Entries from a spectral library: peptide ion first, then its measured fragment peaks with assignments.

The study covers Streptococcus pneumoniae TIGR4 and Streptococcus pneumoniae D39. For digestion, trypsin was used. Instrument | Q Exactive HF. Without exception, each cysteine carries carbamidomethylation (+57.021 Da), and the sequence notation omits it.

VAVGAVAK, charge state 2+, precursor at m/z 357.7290
55.055 6
70.066 3
72.081 70 Imm-V
73.049 48
74.047 5
75.044 9
84.081 3 Imm-K-NH3
86.097 3
89.060 4
91.058 45
92.059 6
93.054 9
103.039 3
110.071 6
129.103 7 y1-H2O
130.086 3 y1-NH3
133.087 5
136.076 3
143.118 35 a2
147.112 6 y1
171.112 22 b2
200.138 4 y2-H2O
218.149 15 y2
221.117 3
228.134 20 int(AVG)
268.996 5
271.056 12
284.009 4
285.010 19
286.009 19
287.007 100
288.006 16
289.004 3
299.165 15
317.217 5 y3
327.201 4 b4
341.021 9
370.230 5
445.274 9 y5
544.341 7 y6
Estimated probability: 95%

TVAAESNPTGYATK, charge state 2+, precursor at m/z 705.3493
101.072 6
115.087 4 int(AA-CO)
128.107 6
129.103 6 y1-H2O
130.086 3 y1-NH3
143.081 10 int(AA)
147.113 6 y1
171.114 4 int(VA)
173.128 100 a2
199.092 4
201.120 48 b2
202.111 5
242.150 3 int(VAA)
248.162 5 y2
256.133 3
272.164 23 b3
273.162 3
319.198 10 y3
343.198 4 b4
391.194 4
419.196 3
472.219 2
482.261 6 y4
490.233 5 int(PTGYA)
539.278 12 y5
540.271 3
573.271 4
591.268 4
640.324 5 y6
719.370 5 y7-H2O
737.383 38 y7
851.436 8 y8
938.456 15 y9
940.456 3
1050.486 2 y10-NH3
1067.527 8
1068.515 3
1138.537 7 y11
1139.520 3
1209.562 9 y12
Estimated probability: 99%

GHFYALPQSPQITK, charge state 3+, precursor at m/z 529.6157
110.072 19 Imm-H
115.087 45
129.102 24 y1-H2O
130.086 19 y1-NH3
147.113 21 y1
160.801 12
178.064 15
195.088 55 b2
221.174 19
226.118 98 int(PQ)
248.165 24 y2
295.137 14
313.149 49 int(PQS)
342.151 64 b3
343.160 17
361.244 25 y3
449.755 29 y8++
477.227 13 a4
505.223 26 b4
526.281 18
548.252 22
575.329 24
576.257 100 b5
586.354 58 y5
655.360 17
661.343 27 b12-H2O++
673.386 60 y6
689.333 64 b6
784.429 15 y7-NH3
898.472 28
1136.274 16
Estimated probability: 99%

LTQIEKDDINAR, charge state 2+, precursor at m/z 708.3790
101.071 37 Imm-Q
129.102 45
137.633 15
175.118 24 y1
197.128 32 b2-H2O
214.153 23
223.039 19
230.114 35 int(TQ)
325.191 69 b3-H2O
343.195 28 b3
473.281 52 y4
588.303 41 y5
592.804 46 y10-NH3++
651.834 27 y11++
652.344 20
689.308 21
703.327 48 y6
704.349 25
831.437 54 y7
832.425 22
960.472 100 y8
1073.544 46 y9
Estimated probability: 99%

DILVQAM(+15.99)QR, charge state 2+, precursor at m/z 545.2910
83.426 7
84.081 8
86.097 100 Imm-L/I
121.641 6
129.102 18
132.236 7
136.076 38
147.114 8
157.133 25
161.610 6
175.119 23 y1
183.111 7
185.147 43
201.123 69 a2
204.133 9
213.164 8
221.818 13
229.118 44 b2
270.108 20
303.177 9 y2
342.195 13
521.243 7 y4
526.299 12
534.276 11
585.305 20
605.291 8
630.303 20
633.325 9
649.305 13 y5
684.367 19
718.369 9
743.381 10
861.443 9
906.461 8
Estimated probability: 99%